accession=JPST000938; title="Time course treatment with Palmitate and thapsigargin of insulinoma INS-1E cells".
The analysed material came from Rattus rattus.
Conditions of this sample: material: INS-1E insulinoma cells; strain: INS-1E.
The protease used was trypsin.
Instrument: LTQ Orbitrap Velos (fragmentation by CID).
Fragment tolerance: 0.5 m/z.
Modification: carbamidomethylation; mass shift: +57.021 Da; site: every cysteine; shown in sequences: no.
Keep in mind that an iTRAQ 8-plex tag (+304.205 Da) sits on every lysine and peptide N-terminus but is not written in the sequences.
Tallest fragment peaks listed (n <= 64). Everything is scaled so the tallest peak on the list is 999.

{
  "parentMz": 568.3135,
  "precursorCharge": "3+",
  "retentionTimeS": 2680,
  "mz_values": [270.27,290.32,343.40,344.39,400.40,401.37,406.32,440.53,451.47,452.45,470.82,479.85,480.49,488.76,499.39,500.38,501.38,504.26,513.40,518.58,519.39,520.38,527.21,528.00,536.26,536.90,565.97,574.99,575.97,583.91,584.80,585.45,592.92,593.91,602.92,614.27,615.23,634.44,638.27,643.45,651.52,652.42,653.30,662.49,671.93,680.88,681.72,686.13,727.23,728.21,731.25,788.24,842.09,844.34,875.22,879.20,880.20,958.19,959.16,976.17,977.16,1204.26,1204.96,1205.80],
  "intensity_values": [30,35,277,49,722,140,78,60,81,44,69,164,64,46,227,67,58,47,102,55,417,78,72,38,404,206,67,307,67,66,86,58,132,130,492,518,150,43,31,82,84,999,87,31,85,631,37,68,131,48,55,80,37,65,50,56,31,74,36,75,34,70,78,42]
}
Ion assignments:
b10^2: 652.42
y4: 400.40
b11^2: 680.88
y6: 614.27
b9^2: 602.92
b2: 519.39
b8-H2O^2: 536.26
y3: 343.40
y5: 499.39
b7-H2O^2: 479.85
y6+i: 615.23
y4+i: 401.37
y12^2: 592.92
y7: 727.23
b11-H2O^2: 671.93
b10-H2O^2: 643.45
b5: 788.24
b2+i: 520.38
b1: 406.32
y5+i: 500.38
y7+i: 728.21
b7^2: 488.76
Peptide candidates:
1. TLPDGSTLDVGPAR (confidence 0.99)
Mods: only the fixed ones
Molecular formula: C66[13C]7H123N20[15N]O25
Calculated mass: 1701.9204 Da
Explained intensity: 67%
Cleavages seen: 8 of 13
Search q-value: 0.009
Cleavage: one end was not made by the enzyme
Order not fixed by the main ion series: P3-G5, S6-T7, P12-R14